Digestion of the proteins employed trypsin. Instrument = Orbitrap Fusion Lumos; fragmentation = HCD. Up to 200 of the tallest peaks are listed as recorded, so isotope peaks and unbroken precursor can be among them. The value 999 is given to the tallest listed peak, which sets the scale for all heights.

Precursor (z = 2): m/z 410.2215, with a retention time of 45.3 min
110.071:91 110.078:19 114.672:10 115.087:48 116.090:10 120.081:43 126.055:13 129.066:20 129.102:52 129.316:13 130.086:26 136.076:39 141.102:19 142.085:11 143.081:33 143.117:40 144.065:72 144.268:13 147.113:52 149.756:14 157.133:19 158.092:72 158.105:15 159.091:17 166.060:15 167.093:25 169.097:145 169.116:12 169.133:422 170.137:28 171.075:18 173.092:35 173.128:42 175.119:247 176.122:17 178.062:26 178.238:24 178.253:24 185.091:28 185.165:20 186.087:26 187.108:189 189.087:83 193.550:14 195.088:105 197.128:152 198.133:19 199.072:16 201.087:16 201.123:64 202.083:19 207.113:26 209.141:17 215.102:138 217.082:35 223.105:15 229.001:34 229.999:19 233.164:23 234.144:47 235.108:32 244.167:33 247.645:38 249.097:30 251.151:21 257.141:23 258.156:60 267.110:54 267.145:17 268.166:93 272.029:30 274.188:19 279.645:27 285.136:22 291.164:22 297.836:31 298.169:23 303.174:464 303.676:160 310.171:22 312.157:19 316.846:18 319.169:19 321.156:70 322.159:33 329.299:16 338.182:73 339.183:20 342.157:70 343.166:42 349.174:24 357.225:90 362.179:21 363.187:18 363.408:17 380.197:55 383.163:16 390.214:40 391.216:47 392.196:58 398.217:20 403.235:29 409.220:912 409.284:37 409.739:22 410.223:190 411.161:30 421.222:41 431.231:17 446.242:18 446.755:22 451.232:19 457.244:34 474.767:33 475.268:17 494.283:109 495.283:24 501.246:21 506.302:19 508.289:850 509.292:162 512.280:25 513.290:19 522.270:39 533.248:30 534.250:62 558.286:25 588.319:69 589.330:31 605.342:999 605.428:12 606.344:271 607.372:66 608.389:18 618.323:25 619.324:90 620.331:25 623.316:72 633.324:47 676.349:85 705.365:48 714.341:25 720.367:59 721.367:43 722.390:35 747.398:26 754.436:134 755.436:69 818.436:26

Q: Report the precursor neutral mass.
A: Mass (neutral) 818.428 Da, computed as (m/z − 1.00728) × 2.

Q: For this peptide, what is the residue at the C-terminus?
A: Arginine, i.e. R.

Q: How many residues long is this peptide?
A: A total of 7 residues.

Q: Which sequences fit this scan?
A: VDPVAYR (very likely)

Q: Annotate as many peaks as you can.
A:
175.119 y1
338.182 y2
508.289 y4
605.342 y5
303.174 y5^2+
720.367 y6
215.102 b2
312.157 b3
158.092 y1-NH3
321.156 y2-NH3
392.196 y3-NH3
588.319 y5-NH3
187.108 a2
410.223 prec^2+
169.133 internal PV-CO
197.128 internal PV
207.113 internal AY-CO
235.108 internal AY
268.166 internal PVA
431.231 internal PVAY
136.076 immonium Y
170.137 internal PV-CO M+1
176.122 y1 M+1
198.133 internal PV M+1
303.676 y5^2+ M+1
322.159 y2-NH3 M+1
339.183 y2 M+1
509.292 y4 M+1
606.344 y5 M+1
721.367 y6 M+1

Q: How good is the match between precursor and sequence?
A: A theoretical m/z of 410.2216 puts the error at -0.3 ppm.